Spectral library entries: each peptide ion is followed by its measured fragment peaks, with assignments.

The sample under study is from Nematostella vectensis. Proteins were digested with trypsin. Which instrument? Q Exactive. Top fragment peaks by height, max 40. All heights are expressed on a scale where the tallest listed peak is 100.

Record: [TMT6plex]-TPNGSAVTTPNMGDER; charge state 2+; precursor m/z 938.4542
112.0867	6	imm. R-NH3
140.0464	21	?
168.0646	5	?
171.0754	8	?
175.1180	34	y(1)+
176.1587	29	?
188.1587	8	?
212.1019	11	int(PN)
230.1690	69	cleaved tag
269.1228	5	int(PNG)
287.1900	21	?
301.1141	12	?
303.2213	43	a(1)+
304.1598	100	y(2)+
307.1033	6	?
319.1247	6	?
331.2161	78	b(1)+
602.2767	12	?
686.3644	8	b(5)+
757.3997	16	b(6)+
801.3150	8	y(7)-NH3+
818.3412	24	y(7)+
856.4669	15	b(7)+
919.3887	10	y(8)+
957.5161	10	b(8)+
1020.4351	20	y(9)+
1040.5529	7	b(9)-H2O+
1058.5604	14	b(9)+
1119.5038	9	y(10)+
1190.5399	9	y(11)+
1334.5940	9	y(13)+
1501.6609	6	?
1545.6891	65	y(15)+
1572.7421	10	b(14)+
1646.7303	6	?
1674.7455	6	?
1717.7698	9	?
1718.7695	33	?
1831.8706	23	?
1857.8826	17	?
Estimated probability: 99%